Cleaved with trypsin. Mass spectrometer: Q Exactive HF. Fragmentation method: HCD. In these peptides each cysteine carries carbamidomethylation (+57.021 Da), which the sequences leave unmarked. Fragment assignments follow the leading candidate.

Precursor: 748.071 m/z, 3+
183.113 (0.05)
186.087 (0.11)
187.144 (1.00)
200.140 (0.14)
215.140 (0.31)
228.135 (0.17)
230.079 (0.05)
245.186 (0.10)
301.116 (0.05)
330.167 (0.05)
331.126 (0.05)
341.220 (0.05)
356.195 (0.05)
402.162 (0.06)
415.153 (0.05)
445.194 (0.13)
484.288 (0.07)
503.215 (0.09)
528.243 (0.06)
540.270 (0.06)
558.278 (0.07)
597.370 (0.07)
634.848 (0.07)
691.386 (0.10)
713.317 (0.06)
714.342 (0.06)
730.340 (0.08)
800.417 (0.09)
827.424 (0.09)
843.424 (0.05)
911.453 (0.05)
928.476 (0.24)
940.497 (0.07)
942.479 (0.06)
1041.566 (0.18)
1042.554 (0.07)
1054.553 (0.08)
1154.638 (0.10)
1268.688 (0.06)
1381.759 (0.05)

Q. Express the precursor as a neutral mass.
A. By the relation M = (m/z − 1.00728) × 3, M is 2241.191 Da.

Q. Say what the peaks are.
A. 245.186 y2 | 215.140 b2 | 330.167 b3 | 445.194 b4 | 558.278 b5 | 800.417 b7 | 928.476 b8 | 1041.566 b9 | 1154.638 b10 | 1268.688 b11 | 634.848 b11^2 | 1381.759 b12 | 691.386 b12^2 | 341.220 y3-18 | 843.424 y8-18 | 540.270 b5-18 | 911.453 b8-17 | 187.144 a2 | 186.087 int(NA) | 200.140 int(LN-28) | 228.135 int(LN) | 230.079 int(DN) | 301.116 int(DNA) | 331.126 int(TDN) | 356.195 int(NQI) | 402.162 int(TDNA) | 484.288 int(LKNQ)

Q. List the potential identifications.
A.
  TIDDLKNQILNLTTDNANIL (0.99)